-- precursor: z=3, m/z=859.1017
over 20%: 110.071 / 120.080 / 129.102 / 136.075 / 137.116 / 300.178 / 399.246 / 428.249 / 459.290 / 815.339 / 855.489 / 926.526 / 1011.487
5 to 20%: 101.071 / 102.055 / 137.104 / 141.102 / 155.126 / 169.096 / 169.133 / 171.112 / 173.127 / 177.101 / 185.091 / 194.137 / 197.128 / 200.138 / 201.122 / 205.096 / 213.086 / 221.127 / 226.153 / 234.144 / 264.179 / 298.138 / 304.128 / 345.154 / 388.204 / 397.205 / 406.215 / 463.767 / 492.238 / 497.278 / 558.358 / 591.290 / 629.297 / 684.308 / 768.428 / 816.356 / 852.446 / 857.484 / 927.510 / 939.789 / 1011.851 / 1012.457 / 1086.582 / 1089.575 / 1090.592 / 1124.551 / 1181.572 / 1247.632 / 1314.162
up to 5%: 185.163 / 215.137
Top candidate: LNDGHFMPVLGFGTYAPAEVPKSK 90%
Modifications: none
Chemical formula: C119H179N29O33S
Precursor error: -4.2 ppm
Explained intensity: 59%
Residues whose order the peaks leave open: L1-F6, P8-L10, F12-Y15, P17-E19, P21-K22, S23-K24
Marked peaks: 234.144 y2, 459.290 y4, 558.358 y5, 855.489 y8, 428.249 y8^2, 926.526 y9, 463.767 y9^2, 684.308 b6, 815.339 b7, 1124.551 b10, 1181.572 b11, 591.290 b11^2, 129.102 y1-H2O, 200.138 a2, 141.102 int AP-CO, 169.096 int AP, 169.133 int PV-CO, 171.112 int LG, 177.101 int GF-CO, 197.128 int PV, 205.096 int GF, 226.153 int PK, 298.138 int PAE, 397.205 int PAEV, 102.055 imm. E, 110.071 imm. H, 120.080 imm. F, 136.075 imm. Y

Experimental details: Organism(s): Homo sapiens. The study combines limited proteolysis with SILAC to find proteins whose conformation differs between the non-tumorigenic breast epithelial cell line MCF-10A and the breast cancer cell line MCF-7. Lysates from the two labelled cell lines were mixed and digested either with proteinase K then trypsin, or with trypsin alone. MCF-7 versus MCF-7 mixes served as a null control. Recorded for this sample: material: cell lysate; method: SILAC, Q Exactive; silac pair: MCF-10A vs MCF-7. Digestion protease: trypsin. Spectra were acquired by HCD fragmentation.